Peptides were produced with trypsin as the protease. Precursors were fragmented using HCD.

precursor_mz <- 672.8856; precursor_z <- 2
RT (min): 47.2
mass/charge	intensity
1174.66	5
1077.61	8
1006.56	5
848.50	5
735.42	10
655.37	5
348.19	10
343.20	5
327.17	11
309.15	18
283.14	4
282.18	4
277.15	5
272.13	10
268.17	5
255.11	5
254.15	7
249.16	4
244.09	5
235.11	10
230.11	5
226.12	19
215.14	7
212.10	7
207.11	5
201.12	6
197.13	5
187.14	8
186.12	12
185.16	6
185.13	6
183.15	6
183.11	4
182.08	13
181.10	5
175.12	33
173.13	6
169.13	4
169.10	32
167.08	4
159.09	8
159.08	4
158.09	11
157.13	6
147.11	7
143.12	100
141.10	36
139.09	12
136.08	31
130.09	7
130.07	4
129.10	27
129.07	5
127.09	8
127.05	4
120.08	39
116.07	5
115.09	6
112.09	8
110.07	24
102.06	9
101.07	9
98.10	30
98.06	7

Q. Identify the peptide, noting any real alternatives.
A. [Carbamidomethyl]-LPAGTIAYLVNR
Reliability: 85%
Could also be: other (15%)

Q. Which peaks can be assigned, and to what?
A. imm. R-NH3 112.09, imm. Y 136.08, a1 143.12, y1-NH3 158.09, y1 175.12, int(AGT-H2O) 212.10, int(PAG) 226.12, int(AGT) 230.11, b2 268.17, y2-NH3 272.13, int(PAGT) 327.17, int(AGTI) 343.20, int(IAY) 348.19, y6 735.42, y7 848.50, y9 1006.56, y10 1077.61, y11 1174.66